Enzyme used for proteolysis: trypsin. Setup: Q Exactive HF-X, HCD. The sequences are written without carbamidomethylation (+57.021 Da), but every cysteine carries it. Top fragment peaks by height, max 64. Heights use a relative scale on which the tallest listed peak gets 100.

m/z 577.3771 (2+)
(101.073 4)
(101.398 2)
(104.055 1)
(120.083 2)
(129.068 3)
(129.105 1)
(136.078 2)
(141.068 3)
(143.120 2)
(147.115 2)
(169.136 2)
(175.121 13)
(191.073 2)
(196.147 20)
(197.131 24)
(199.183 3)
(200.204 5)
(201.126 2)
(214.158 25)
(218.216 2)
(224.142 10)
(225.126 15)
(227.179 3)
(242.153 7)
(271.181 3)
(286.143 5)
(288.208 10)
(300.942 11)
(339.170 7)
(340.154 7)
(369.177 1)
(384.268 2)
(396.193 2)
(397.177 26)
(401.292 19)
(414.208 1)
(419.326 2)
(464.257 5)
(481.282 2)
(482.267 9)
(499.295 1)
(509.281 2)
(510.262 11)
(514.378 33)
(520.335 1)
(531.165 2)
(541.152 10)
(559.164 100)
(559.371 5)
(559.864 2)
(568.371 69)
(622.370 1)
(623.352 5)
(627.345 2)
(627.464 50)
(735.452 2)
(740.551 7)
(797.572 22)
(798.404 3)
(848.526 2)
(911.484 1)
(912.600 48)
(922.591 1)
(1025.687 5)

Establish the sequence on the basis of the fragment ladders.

The precursor, m/z 577.3771 with charge state 2+, has neutral mass 1152.740 Da.

Beginning at water plus a proton (19.018), read the y ions from the C-terminus:
y1 175.121: +156.103 = R
y2 288.208: +113.087 = L/I
y3 401.292: +113.084 = L/I
y4 514.378: +113.086 = L/I
y5 627.464: +113.086 = L/I
y6 740.551: +113.087 = L/I
y7 797.572: +57.021 = G
y8 912.600: +115.028 = D
y9 1025.687: +113.087 = L/I
Spacing between the final y ion and MH+: 128.06 = Q

b series, N-terminal end first, starting from the mass of a proton (1.007):
b2 242.153: +241.146 = tentatively L/I + Q, order unknown
b4 414.208: +172.055 = tentatively D + G, order unknown

The peptide matched here is QLDGLLLLIR; its mass is calculated as 1152.723 Da. Telling L from I takes more than these masses.

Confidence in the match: 99%
Fragment annotation:
* 101.07 = a1
* 175.12 = y1
* 199.18 = internal LL-28
* 214.16 = a2
* 224.14 = b2-18
* 225.13 = b2-17
* 227.18 = internal LL
* 242.15 = b2
* 271.18 = y2-17
* 286.14 = internal LDG
* 288.21 = y2
* 339.17 = b3-18
* 340.15 = b3-17
* 384.27 = y3-17
* 396.19 = b4-18
* 397.18 = b4-17
* 401.29 = y3
* 414.21 = b4
* 509.28 = b5-18
* 510.26 = b5-17
* 514.38 = y4
* 568.37 = p-18(2+)
* 622.37 = b6-18
* 623.35 = b6-17
* 627.46 = y5
* 735.45 = b7-18
* 740.55 = y6
* 797.57 = y7
* 912.60 = y8
* 1025.69 = y9